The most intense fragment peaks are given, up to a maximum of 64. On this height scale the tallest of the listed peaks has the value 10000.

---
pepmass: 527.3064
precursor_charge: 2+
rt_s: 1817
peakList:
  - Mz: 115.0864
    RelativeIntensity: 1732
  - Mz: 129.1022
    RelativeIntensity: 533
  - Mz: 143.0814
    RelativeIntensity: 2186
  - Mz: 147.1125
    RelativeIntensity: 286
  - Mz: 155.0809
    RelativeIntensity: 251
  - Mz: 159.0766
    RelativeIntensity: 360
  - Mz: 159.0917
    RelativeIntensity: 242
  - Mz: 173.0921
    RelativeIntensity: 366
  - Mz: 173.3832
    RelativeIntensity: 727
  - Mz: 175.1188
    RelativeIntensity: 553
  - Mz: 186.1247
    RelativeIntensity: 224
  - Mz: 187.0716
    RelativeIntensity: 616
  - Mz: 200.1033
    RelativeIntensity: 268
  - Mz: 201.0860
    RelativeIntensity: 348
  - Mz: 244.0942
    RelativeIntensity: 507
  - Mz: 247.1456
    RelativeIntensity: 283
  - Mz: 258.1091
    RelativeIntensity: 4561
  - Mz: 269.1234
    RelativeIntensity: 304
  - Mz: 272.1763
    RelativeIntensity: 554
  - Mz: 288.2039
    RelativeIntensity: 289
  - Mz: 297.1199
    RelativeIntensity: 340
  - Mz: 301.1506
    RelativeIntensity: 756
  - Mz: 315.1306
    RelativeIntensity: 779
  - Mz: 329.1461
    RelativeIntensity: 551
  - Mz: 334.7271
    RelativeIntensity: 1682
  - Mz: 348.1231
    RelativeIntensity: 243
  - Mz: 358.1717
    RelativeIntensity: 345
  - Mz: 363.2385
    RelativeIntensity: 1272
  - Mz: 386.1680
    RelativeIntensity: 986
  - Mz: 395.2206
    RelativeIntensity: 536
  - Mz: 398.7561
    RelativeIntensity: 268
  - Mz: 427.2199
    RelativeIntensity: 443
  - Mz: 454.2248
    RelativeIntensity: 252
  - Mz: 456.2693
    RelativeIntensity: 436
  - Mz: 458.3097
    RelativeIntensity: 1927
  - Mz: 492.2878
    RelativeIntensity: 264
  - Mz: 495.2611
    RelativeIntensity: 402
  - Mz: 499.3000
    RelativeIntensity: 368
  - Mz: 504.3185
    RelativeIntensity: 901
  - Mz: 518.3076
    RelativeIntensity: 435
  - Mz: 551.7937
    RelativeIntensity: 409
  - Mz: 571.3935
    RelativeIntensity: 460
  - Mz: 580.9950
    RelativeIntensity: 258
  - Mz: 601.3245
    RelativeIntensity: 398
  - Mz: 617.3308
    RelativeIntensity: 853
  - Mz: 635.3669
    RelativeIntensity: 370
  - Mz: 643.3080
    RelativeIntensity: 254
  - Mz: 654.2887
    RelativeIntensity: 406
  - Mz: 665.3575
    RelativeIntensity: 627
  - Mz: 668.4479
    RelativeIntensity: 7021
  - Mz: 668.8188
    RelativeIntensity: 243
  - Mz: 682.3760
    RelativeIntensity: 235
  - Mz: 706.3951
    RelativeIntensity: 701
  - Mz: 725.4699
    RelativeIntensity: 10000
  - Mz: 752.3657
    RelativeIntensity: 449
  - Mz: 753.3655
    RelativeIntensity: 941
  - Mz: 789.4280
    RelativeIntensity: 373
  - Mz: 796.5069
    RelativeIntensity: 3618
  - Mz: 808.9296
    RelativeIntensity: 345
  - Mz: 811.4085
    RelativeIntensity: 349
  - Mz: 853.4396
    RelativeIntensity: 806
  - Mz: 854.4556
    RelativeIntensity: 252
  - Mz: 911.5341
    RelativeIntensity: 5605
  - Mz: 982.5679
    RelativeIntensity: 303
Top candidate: AADAGPIGLIR
Match confidence: very strong
Alternatives: none close
Modifications: none | Theoretical neutral mass: 1052.5978 Da | Backbone bonds with an ion: 9 of 10 | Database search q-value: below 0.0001 | Observed mass: 1052.598 Da | Residues the ladder does not order: G8-L9
What each peak is: 115.09 = a2, 143.08 = b2, 155.08 = internal GP, 159.08 = internal AD-28, 175.12 = y1, 187.07 = internal AD, 244.09 = internal DAG, 258.11 = b3, 288.20 = y2, 301.15 = a4, 315.13 = internal ADAG, 329.15 = b4, 334.73 = y6^2+, 358.17 = a5, 363.24 = y7^2+, 386.17 = b5, 398.76 = y8^2+, 456.27 = y9^2+, 458.31 = y4, 518.31 = p-18^2+, 571.39 = y5, 668.45 = y6, 725.47 = y7, 796.51 = y8, 911.53 = y9, 982.57 = y10

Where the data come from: The origin of the sample is Ferrimicrobium acidiphilum DSM 19497. Sample details: strain: DSM 19497; material: cells. The enzyme used for digestion was trypsin. Note that the data were acquired on Orbitrap Fusion with HCD fragmentation.